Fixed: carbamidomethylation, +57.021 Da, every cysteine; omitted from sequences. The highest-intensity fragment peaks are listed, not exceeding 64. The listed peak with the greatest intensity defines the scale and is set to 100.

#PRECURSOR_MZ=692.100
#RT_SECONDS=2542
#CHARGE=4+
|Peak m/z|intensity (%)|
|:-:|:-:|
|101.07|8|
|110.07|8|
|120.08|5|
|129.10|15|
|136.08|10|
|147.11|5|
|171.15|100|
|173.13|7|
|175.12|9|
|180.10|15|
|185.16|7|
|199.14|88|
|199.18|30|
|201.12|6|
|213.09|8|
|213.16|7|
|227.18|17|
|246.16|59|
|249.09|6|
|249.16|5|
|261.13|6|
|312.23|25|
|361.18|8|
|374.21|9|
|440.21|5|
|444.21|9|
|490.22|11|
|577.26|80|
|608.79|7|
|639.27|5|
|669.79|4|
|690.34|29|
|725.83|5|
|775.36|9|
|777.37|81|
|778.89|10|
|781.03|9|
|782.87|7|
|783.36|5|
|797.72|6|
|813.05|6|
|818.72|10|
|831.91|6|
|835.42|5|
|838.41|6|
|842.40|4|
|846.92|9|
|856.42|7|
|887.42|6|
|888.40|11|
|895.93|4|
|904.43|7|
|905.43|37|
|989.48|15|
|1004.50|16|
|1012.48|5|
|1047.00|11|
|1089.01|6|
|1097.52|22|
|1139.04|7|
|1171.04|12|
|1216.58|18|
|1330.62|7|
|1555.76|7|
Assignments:
175.12: y1
246.16: y2
361.18: y3
490.22: y4
577.26: y5
690.34: y6
777.37: y7
905.43: y8
1004.50: y9
1216.58: y11
608.79: y11++
1330.62: y12
1555.76: y14
846.92: y15++
904.43: y16++
989.48: y18++
1047.00: y19++
1097.52: y20++
1171.04: y21++
781.03: y21+++
818.72: y22+++
856.42: y23+++
199.14: b2
312.23: b3
887.42: y8-H2O
888.40: y8-NH3
444.21: y8-H2O++
838.41: y15-NH3++
1089.01: y20-NH3++
1139.04: y21-CH4SO++
171.15: a2
173.13: internal SI-CO
185.16: internal VL-CO
199.18: internal LL-CO
201.12: internal SI
213.09: internal PD
213.16: internal VL
227.18: internal LL
249.09: internal M(ox)T
261.13: internal LM(ox)
374.21: internal LLM(ox)
440.21: internal PDVQ
101.07: Imm-Q
110.07: Imm-H
Ranked matches:
  VVLLM(ox)TDGIDHPKNPDVQSISEDAR (confidence 99%)
Mods: oxidation on M5
Formula: C117H193N33O42S
Cleavages seen: 20 of 24
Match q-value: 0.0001
Protein: Collagen alpha-1(XXVIII) chain (COL28A1, Q2UY09)
Location: 155-179
Protein's organism: Homo sapiens
Residues whose order the peaks leave open: G8-I9, P12-K13, P15-D16

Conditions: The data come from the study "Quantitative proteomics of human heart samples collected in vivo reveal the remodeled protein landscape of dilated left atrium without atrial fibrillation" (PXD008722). Sample origin: Homo sapiens. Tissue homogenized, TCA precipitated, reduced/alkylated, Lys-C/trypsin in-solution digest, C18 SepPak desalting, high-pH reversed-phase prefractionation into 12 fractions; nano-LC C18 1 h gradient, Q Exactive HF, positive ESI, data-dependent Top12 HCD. The protease here was trypsin. Fragmentation: HCD.